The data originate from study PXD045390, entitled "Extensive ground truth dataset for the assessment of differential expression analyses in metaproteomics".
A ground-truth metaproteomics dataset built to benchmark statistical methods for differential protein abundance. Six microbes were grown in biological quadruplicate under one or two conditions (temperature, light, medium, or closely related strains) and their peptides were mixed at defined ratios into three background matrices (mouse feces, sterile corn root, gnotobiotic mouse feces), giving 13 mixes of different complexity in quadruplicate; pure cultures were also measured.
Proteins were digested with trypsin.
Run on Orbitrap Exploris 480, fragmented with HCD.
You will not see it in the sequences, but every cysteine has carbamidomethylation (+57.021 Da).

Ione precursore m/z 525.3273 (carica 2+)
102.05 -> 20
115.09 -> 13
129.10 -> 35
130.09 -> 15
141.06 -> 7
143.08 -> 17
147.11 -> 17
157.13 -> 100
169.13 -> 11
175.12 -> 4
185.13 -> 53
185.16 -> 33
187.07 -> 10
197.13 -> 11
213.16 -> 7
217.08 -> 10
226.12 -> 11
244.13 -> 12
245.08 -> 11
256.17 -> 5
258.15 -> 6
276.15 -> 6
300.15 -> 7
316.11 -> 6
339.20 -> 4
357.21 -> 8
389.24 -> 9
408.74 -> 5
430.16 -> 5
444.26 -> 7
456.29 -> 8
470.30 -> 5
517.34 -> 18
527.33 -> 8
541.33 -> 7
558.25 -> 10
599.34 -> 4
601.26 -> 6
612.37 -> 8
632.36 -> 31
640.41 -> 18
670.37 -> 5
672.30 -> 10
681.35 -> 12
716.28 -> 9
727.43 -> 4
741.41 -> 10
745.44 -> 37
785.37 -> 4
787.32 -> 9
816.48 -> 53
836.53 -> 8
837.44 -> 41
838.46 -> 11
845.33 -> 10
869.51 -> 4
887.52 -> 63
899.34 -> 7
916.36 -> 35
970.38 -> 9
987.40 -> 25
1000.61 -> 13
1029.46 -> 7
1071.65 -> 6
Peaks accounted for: 175.12: y1; 456.29: y4; 527.33: y5; 640.41: y6; 836.53: y8; 143.08: b2; 115.09: a2
Possible sequences: {"AAAPVLAPALR": "90%"}
Modifications: none
Error: +0.7 ppm
Share of listed intensity explained: 8%
Bond coverage: 6 of 10
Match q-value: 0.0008
From protein: Peptidoglycan binding protein (RL0588, Q1MLS2)
Measured neutral mass: 1048.640 Da
Further peaks fit a co-eluting peptide: LADENKNDEALAALDKLEK, 4+, precursor 525.78. Ions: 147.11: y1; 185.13: b2; 276.15: y2; 300.15: b3; 389.24: y3; 632.36: y5; 745.44: y6; 785.37: b7; 816.48: y7; 887.52: y8; 1000.61: y9